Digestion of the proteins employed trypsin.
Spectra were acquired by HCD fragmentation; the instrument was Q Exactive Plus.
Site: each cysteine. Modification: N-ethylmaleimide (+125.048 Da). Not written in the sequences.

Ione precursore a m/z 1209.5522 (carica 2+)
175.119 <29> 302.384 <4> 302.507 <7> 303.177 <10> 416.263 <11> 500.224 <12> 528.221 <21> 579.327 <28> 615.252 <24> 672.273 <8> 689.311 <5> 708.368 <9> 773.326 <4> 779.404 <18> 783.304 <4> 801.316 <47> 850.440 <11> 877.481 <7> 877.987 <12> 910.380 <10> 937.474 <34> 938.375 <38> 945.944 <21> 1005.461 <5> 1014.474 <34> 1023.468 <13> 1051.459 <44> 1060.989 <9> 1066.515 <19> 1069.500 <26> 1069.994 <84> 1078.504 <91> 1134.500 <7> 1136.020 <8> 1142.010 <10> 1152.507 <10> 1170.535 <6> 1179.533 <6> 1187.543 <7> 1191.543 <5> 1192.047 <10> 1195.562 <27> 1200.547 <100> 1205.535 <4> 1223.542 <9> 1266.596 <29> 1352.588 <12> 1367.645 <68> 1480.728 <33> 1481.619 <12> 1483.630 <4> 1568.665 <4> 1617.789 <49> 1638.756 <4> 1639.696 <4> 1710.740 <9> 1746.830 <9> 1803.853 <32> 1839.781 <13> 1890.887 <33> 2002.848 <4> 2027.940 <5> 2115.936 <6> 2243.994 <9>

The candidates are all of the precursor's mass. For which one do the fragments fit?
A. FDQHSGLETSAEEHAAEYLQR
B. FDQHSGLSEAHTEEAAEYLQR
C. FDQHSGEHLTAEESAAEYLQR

Answer: C
b and y ions that find a matching peak: 25 for A, 25 for B and 39 for C.

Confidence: firm
Annotated peaks: 175.119 -> y1; 303.177 -> y2; 416.263 -> y3; 500.224 -> a4; 528.221 -> b4; 579.327 -> y4; 615.252 -> b5; 672.273 -> b6; 708.368 -> y5; 773.326 -> a7; 779.404 -> y6; 783.304 -> b7-H2O; 801.316 -> b7; 850.440 -> y7; 910.380 -> a8; 937.474 -> y8; 938.375 -> b8; 945.944 -> y17++; 1005.461 -> y18-H2O++; 1014.474 -> y18++; 1023.468 -> a9; 1051.459 -> b9; 1066.515 -> y9; 1069.500 -> y19-H2O++; 1069.994 -> y19-NH3++; 1078.504 -> y19++; 1134.500 -> b10-H2O; 1136.020 -> y20++; 1152.507 -> b10; 1195.562 -> y10; 1200.547 -> parent-H2O++; 1205.535 -> b11-H2O; 1223.542 -> b11; 1266.596 -> y11; 1352.588 -> b12; 1367.645 -> y12; 1480.728 -> y13; 1481.619 -> b13; 1568.665 -> b14; 1617.789 -> y14; 1639.696 -> b15; 1710.740 -> b16; 1746.830 -> y15; 1803.853 -> y16; 1839.781 -> b17; 1890.887 -> y17; 2002.848 -> b18; 2027.940 -> y18; 2115.936 -> b19; 2243.994 -> b20